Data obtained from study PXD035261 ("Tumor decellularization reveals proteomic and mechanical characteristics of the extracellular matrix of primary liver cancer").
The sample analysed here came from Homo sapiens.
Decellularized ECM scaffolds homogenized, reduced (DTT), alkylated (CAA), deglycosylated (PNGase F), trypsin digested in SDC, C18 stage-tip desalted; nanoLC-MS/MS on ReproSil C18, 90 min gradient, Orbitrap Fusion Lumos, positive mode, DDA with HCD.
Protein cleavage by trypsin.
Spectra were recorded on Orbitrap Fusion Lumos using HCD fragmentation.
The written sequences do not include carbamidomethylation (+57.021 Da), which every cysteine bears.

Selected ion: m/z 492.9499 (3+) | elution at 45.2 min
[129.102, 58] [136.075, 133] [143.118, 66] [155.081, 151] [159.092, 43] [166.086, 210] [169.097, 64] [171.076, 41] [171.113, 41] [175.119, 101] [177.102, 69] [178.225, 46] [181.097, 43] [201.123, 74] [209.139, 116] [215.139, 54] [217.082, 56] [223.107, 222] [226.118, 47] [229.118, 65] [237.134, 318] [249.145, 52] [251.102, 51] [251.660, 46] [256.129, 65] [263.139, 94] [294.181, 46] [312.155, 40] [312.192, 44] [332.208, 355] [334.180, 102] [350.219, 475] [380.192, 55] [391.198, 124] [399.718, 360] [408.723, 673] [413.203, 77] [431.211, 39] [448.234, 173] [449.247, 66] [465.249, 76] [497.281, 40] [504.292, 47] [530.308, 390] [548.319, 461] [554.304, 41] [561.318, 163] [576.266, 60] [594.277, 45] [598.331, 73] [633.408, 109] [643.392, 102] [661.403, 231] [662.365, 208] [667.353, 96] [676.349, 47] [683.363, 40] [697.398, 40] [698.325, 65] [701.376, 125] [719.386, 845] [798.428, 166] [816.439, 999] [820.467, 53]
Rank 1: HVLPTLPGTLCLR
Certainty: confident
Elemental formula: C66H113N19O17S | Monoisotopic mass: 1475.8283 Da | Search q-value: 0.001 | Protein match: Inhibin beta E chain (INHBE, P58166) | Species: Homo sapiens | Precursor neutral mass: 1475.828 Da | Specificity: one end was not made by the enzyme | Residues the ladder does not order: H1-V2, P4-T5, C11-L12
Interpreted peaks: int(PG) at 155.081 | y1 at 175.119 | a2 at 209.139 | int(TL) at 215.139 | b2 at 237.134 | int(PGT) at 256.129 | int(LPT-H2O) at 294.181 | int(LPT) at 312.192 | b3-H2O at 332.208 | b3 at 350.219 | y7-H2O++ at 399.718 | y7++ at 408.723 | y3-NH3 at 431.211 | y3 at 448.234 | b5-H2O at 530.308 | b5 at 548.319 | y4 at 561.318 | a6 at 633.408 | b6-H2O at 643.392 | b6 at 661.403 | y5 at 662.365 | y6-H2O at 701.376 | y6 at 719.386 | y7-H2O at 798.428 | y7 at 816.439